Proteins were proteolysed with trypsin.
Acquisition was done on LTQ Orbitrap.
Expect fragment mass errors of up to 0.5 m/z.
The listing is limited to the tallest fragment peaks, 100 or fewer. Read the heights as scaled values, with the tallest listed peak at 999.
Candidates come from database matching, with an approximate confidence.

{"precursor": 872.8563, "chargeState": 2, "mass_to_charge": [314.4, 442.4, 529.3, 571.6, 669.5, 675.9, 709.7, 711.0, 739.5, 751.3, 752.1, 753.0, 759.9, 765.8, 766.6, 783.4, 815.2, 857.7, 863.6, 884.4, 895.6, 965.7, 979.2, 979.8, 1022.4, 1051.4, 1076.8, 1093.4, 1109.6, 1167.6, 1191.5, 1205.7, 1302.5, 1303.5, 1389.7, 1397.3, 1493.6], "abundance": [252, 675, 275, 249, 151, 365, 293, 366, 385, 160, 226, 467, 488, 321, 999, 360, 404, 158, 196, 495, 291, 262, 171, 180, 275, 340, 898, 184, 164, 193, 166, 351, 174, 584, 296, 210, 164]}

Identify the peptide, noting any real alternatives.
AAS(ph)EDS(ph)EEPVKPPTK [almost certain, 99%]

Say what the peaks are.
442.4 -> y4, 669.5 -> y6, 709.7 -> y12-H2O++, 753.0 -> y13-H3PO4++, 766.6 -> y7, 895.6 -> y8, 979.2 -> b8, 1191.5 -> y10, 1205.7 -> b11-H3PO4, 1302.5 -> b12-H3PO4, 1303.5 -> b11

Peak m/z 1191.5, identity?
m/z: 1191.5 | Ion: y10 | Description: the last 10 residues (SEEPVKPPTK), charge 1+

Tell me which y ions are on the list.
y4, y6, y7, y8 and y10.

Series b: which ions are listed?
b8 and b11.

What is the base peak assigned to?
m/z 766.6 is labelled y7, which refers to the last 7 residues (PVKPPTK), charge 1+.